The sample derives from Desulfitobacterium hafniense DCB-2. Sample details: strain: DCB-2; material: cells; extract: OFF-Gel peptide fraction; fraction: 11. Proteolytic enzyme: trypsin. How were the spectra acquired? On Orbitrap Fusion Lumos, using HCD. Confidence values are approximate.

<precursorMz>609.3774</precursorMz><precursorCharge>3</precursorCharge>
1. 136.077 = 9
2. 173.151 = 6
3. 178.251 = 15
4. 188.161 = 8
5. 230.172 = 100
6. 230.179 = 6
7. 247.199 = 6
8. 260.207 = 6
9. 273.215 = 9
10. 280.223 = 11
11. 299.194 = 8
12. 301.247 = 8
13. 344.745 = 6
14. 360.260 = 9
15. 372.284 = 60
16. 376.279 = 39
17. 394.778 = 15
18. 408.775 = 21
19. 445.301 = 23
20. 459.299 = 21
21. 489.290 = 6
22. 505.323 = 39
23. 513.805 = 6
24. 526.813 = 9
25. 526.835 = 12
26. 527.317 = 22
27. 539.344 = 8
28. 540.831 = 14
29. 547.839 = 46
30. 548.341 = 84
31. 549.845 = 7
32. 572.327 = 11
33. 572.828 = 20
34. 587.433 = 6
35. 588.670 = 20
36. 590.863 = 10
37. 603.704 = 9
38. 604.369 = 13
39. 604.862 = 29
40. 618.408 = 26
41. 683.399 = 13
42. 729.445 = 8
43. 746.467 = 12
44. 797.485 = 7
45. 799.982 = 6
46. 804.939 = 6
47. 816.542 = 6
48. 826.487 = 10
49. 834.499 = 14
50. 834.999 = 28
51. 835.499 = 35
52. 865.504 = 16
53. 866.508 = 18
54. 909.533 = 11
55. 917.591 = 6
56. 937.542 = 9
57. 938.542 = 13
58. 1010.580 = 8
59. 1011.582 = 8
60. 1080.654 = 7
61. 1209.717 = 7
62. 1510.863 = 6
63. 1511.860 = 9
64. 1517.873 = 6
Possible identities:
#1 [+229.1629]-K[+229.1629]TQTYQIEK[+229.1629] (very strong, 99%)
Modified residues: a TMT 6/10/11-plex tag on the N-terminus, a TMT 6/10/11-plex tag on K1 and a TMT 6/10/11-plex tag on K9; Monoisotopic mass: 1825.0918 Da; Explained intensity: 37%; Backbone bonds with an ion: 8 of 8; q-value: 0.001; Protein match: Phosphatidylserine decarboxylase proenzyme (psd, B8FQ96); Residues: 8-16; Organism: Desulfitobacterium hafniense; Order taken from the database: none
Fragment ions: 376.279: y1 +K[+229.1629]; 505.323: y2 +E; 618.408: y3 +I; 746.467: y4 +Q; 909.533: y5 +Y; 1010.580: y6 +T; 587.433: b1 +[+229.1629]-K[+229.1629]; 344.745: b2^2 +T; 816.542: b3 +Q; 408.775: b3^2; 917.591: b4 +T; 459.299: b4^2; 1080.654: b5 +Y; 540.831: b5^2; 604.862: b6^2 +Q; 729.445: y4-NH3; 603.704: parent-NH3^3; 136.077: immonium Y; 230.172: intact tag; 1011.582: y6 13C